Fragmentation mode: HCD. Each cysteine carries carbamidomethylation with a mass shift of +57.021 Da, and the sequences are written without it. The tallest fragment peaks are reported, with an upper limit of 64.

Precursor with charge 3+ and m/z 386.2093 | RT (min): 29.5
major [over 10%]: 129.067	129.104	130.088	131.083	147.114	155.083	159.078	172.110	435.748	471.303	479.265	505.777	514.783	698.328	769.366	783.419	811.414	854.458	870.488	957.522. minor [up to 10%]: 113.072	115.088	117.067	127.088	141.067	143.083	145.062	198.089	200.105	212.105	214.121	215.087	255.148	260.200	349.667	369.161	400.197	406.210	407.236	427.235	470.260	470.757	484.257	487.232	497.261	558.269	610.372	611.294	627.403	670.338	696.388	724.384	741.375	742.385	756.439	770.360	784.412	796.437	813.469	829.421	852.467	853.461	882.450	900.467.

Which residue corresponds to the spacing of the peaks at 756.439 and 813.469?
The residue matching the gap of 57.030 is glycine (G), residue mass 57.021.

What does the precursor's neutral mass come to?
The value is 1155.606 Da, the product of (m/z − 1.00728) and 3.

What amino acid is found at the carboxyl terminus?
K, lysine.

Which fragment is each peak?
y1 (147.114); y2 (260.200); y4 (471.303); y5 (627.403); y6 (756.439); y7 (813.469); y7^2+ (407.236); y8 (870.488); y8^2+ (435.748); y9 (957.522); y9^2+ (479.265); y10^2+ (514.783); b2 (129.067); b3 (200.105); y1-18 (129.104); y1-17 (130.088); y5-17 (610.372); y7-17 (796.437); y8-17 (853.461); y8-17^2+ (427.235); y9-18^2+ (470.260); y10-18^2+ (505.777); a3 (172.110); internal AA-28 (115.088); internal SG-28 (117.067); internal AS-28 (131.083); internal AS-18 (141.067); internal AA (143.083); internal SG (145.062); internal AS (159.078); internal PN (212.105); internal GGER (400.197)

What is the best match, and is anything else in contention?
GAASGGERPNLK
ID confidence: 0.99

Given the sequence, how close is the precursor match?
The mass error is +5.6 ppm, as the calculated m/z is 386.2072.